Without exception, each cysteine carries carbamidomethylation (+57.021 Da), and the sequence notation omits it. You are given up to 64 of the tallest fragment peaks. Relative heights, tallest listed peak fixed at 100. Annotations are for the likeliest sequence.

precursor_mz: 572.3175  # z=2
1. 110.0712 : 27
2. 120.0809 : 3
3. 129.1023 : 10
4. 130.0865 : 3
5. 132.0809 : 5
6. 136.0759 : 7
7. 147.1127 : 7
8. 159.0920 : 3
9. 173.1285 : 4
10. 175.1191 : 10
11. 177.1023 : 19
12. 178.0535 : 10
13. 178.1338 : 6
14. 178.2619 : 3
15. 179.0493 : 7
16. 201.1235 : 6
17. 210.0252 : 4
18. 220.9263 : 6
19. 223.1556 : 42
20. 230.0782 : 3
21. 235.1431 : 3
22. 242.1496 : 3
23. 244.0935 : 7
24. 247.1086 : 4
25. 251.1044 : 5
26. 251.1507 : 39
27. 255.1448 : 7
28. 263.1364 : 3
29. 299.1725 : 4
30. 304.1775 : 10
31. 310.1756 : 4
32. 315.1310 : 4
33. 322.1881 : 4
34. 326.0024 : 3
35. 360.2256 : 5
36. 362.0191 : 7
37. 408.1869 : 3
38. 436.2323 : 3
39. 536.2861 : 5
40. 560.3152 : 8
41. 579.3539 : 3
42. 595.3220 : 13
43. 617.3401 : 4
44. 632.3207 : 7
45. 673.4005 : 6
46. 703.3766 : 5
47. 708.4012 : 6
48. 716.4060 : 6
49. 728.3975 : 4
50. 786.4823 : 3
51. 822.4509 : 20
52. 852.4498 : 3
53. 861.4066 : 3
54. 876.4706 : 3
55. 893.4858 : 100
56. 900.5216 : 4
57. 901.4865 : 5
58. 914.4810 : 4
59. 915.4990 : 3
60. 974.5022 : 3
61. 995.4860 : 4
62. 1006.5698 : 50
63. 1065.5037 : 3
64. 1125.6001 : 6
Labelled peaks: 175.1191 is y1; 595.3220 is y5; 708.4012 is y6; 822.4509 is y7; 893.4858 is y8; 1006.5698 is y9; 251.1507 is b2; 322.1881 is b3; 436.2323 is b4; 408.1869 is y3-NH3; 304.1775 is b3-H2O; 223.1556 is a2; 173.1285 is internal LS-CO; 201.1235 is internal LS; 251.1044 is internal SY; 299.1725 is internal LAN; 110.0712 is imm(H); 136.0759 is imm(Y)
Assignment: HLANIGLSYR
Confidence: secure
Next best: none in contention
Modifications: none
Chemical formula: C51H82N16O14
Monoisotopic mass: 1142.6196 Da
Explained intensity: 60%
Source protein: Midasin (Mdn1, A2ANY6)
Measured neutral mass: 1142.620 Da

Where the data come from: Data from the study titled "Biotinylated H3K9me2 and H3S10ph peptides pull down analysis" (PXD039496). Species sampled: Mus musculus. Sample details: strain: EGFP-SSC cell line; material: spermatogonial stem cell lysate; time: 48 h differentiation co-culture; extract: biotin-streptavidin peptide pull-down, on-bead digest. Proteins were digested with trypsin. Instrument of acquisition: Orbitrap Fusion Lumos. The software merged each recognised isotope cluster into one peak at charge 1.